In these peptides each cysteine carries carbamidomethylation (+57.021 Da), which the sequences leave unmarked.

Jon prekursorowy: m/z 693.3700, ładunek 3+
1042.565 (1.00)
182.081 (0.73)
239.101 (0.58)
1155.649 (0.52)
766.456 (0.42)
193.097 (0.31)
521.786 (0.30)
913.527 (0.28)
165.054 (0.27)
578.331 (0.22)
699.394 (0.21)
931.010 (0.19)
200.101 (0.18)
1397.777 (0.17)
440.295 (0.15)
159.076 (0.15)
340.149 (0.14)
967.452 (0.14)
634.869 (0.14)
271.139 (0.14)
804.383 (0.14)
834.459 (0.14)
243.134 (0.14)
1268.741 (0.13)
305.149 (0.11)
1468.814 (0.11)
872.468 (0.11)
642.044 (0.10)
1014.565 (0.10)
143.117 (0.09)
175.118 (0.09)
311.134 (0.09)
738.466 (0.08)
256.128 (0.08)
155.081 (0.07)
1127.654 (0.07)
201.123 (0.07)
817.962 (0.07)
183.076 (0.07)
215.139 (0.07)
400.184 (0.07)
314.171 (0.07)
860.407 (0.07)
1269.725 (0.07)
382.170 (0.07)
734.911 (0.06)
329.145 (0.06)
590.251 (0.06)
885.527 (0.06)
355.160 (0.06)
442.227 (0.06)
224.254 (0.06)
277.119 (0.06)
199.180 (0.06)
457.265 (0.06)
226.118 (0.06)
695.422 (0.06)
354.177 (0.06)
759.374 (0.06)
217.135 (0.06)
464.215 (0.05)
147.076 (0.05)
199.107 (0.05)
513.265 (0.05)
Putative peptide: GIIRPGTAFELLEAQAATGY
Posterior probability: 99%
Modifications: none; Mass error: +1.8 ppm; Share of listed intensity explained: 74%; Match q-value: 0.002; Protein: Plectin (PLEC, A0A8P0N4L2); Position in protein: 4112-4131; Observed mass: 2077.088 Da; Termini: one end was not made by the enzyme
Fragment matches:
mz,ion
1042.565,b(10)
182.081,y(1)
239.101,y(2)
1155.649,b(11)
766.456,b(8)
521.786,b(10)++
913.527,b(9)
578.331,b(11)++
699.394,b(13)++
200.101,int AQ
1397.777,b(13)
440.295,b(4)
159.076,int GT
340.149,y(3)
634.869,b(12)++
271.139,int AQA
834.459,b(16)++
243.134,int EL
1268.741,b(12)
1468.814,b(14)
1014.565,a(10)
143.117,a(2)
311.134,int EAQ-H2O
738.466,a(8)
256.128,int PGT
155.081,int PG
1127.654,a(11)
215.139,int EL-CO
400.184,int EAQA
314.171,int LEA
734.911,b(14)++
329.145,int EAQ
885.527,a(9)
442.227,int LEAQ
277.119,int FE
457.265,b(9)++
695.422,b(7)
464.215,y(5)-H2O
513.265,b(10)-NH3++

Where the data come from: The sample originates from Canis lupus lupus. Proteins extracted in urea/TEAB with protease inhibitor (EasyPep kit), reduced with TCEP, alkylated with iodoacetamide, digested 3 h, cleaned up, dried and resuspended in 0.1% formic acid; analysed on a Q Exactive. Sample details: material: periodontal ligament stem cells. Cleavage enzyme: trypsin. Which instrument? Q Exactive.